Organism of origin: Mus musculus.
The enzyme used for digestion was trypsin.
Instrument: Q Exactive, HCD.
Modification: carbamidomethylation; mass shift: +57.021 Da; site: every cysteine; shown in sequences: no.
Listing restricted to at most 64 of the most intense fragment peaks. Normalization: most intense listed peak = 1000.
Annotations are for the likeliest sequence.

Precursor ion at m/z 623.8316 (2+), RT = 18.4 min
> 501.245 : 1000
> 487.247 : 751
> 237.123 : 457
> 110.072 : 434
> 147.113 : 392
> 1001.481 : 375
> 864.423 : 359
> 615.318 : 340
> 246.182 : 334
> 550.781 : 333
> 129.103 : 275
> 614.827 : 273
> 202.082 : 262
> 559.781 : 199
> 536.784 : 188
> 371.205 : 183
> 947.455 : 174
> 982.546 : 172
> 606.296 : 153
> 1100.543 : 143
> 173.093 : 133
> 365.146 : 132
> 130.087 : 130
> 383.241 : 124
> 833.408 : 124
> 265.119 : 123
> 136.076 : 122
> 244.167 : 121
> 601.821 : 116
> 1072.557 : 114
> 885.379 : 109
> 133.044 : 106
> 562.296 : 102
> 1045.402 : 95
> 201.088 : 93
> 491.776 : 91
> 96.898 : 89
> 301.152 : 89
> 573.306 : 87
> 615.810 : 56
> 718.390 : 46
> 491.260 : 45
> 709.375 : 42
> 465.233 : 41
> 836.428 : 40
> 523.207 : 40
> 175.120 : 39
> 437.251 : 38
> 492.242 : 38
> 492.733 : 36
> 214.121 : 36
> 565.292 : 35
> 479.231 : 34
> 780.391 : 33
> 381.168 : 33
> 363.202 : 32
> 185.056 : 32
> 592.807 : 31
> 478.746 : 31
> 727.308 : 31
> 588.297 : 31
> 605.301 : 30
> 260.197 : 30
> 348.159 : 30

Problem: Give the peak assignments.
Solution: b8++ = 501.245, a2 = 237.123, immonium H = 110.072, y1 = 147.113, b8 = 1001.481, b7 = 864.423, precursor-NH3++ = 615.318, y2 = 246.182, b9++ = 550.781, y1-H2O = 129.103, precursor-H2O++ = 614.827, y8 = 982.546, b9 = 1100.543, y1-NH3 = 130.087, y3 = 383.241, b2 = 265.119, immonium Y = 136.076, a9 = 1072.557, y8++ = 491.776, y9++ = 573.306, b4 = 465.233, a7 = 836.428, b8-H2O++ = 492.242, b8-NH3++ = 492.733, b3-H2O = 348.159

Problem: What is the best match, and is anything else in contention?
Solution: TYTVRNEHVK - 0.99

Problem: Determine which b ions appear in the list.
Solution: b2, b4, b7, b8 and b9.